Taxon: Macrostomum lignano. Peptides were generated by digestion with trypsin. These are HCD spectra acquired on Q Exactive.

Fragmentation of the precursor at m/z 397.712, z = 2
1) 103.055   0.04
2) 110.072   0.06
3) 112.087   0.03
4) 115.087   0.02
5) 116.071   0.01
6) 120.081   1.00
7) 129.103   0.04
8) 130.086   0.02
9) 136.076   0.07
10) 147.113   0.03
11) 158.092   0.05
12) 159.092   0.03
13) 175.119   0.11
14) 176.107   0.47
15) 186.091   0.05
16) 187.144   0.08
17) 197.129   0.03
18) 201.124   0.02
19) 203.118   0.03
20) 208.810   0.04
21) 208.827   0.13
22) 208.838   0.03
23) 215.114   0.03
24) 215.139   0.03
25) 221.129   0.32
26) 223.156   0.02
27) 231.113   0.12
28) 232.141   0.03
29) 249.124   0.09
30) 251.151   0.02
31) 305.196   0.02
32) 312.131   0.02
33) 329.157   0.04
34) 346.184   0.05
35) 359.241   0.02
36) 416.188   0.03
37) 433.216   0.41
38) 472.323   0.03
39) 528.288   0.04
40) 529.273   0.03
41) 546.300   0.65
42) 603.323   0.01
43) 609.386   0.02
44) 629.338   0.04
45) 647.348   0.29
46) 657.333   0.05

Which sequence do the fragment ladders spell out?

Neutral precursor mass: 793.409 Da, from m/z 397.712 at charge 2+.

From a start of water plus a proton (19.018), the y ions read from the C-terminal end:
y1 175.119: +156.101 = R
y2 232.141: +57.022 = G
y3 346.184: +114.043 = N
y4 433.216: +87.032 = S
y5 546.300: +113.084 = L/I
y6 647.348: +101.048 = T
Spacing between the final y ion and MH+: 147.07 = F

Matched peptide: FTLSNGR. Calculated mass: 793.408 Da. The ladders do not distinguish L from I.

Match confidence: confident
Fragment assignments:
175.12: y1
232.14: y2
346.18: y3
433.22: y4
546.30: y5
647.35: y6
249.12: b2
158.09: y1-17
215.11: y2-17
329.16: y3-17
416.19: y4-17
528.29: y5-18
529.27: y5-17
629.34: y6-18
231.11: b2-18
221.13: a2
187.14: int TL-28
197.13: int TL-18
201.12: int LS
215.14: int TL
112.09: imm R-17
120.08: imm F